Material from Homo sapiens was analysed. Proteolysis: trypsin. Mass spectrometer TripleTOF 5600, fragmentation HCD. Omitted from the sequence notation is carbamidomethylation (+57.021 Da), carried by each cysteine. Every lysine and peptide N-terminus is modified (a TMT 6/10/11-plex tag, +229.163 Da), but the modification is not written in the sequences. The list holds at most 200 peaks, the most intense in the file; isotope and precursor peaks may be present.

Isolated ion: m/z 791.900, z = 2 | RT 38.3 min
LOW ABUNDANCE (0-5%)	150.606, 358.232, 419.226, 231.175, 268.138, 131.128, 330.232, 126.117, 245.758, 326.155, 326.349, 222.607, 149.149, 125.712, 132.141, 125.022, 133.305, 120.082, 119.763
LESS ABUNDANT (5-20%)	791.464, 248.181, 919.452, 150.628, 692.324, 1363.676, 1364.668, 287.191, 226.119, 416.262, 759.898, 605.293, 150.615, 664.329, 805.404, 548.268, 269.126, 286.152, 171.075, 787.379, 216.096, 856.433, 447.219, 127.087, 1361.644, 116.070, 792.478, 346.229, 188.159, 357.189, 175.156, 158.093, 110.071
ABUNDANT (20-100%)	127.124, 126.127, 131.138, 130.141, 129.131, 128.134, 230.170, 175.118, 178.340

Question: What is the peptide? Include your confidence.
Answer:
1. GCTGSLNM[Oxidation]TLQR [99%]

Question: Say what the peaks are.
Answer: y(1) = 175.118, y(3) = 416.262, b(1) = 287.191, b(2) = 447.219, b(3) = 548.268, b(4) = 605.293, b(5) = 692.324, b(6) = 805.404, b(7) = 919.452, y(1)-NH3 = 158.093, y(2)-NH3 = 286.152, a(2) = 419.226, a(5) = 664.329, p-CH4SO²⁺ = 759.898, tag ion = 230.170, reporter ion = 126.117, reporter ion = 126.127, reporter ion = 127.124, reporter ion = 128.134, reporter ion = 129.131, reporter ion = 130.141, reporter ion = 131.138, reporter ion+i = 132.141, tag ion+i = 231.175

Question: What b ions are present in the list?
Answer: b1, b2, b3, b4, b5, b6 and b7.

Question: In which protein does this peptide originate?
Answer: PDZ and LIM domain protein 5 (PDLIM5, Q96HC4), residues 72 to 83.

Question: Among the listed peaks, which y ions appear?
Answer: y1 and y3.

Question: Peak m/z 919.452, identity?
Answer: The annotation at m/z 919.452 is b(7), which stands for the first 7 residues (GCTGSLN), charge 1+.